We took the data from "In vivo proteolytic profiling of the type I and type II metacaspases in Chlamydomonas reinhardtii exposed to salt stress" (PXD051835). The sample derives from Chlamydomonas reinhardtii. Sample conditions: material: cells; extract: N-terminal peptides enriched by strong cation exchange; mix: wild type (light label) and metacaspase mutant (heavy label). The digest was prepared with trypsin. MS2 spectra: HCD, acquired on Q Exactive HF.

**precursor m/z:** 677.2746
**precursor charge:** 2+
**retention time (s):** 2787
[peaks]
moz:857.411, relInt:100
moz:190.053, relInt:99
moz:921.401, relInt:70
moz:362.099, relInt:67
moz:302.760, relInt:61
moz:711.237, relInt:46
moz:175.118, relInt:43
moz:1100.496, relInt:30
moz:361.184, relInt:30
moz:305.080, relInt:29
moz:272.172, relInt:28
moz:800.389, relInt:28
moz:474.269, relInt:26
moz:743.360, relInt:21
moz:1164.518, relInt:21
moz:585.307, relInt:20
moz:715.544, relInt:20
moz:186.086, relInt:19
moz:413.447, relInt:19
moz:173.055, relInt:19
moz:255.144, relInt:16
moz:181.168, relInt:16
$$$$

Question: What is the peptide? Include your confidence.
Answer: (+42.01)-M(+15.99)DGAGGGM(+15.99)ELGER
Reliability: very strong

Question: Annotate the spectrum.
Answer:
* 175.118 = y1
* 361.184 = y3
* 474.269 = y4
* 921.401 = y9
* 1164.518 = y12
* 190.053 = b1
* 305.080 = b2
* 362.099 = b3
* 585.307 = y5-H2O
* 800.389 = y8-CH4SO
* 857.411 = y9-CH4SO
* 1100.496 = y12-CH4SO
* 173.055 = DG internal
* 186.086 = GAG internal

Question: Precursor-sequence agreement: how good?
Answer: m/z (calc) = 677.2741; error = +0.7 ppm.

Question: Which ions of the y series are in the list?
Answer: y1, y3, y4, y9 and y12.

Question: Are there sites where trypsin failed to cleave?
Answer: The peptide contains none.

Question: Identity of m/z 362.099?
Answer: Peak at m/z 362.099, assigned b3: the first 3 residues (MDG), charge 1+.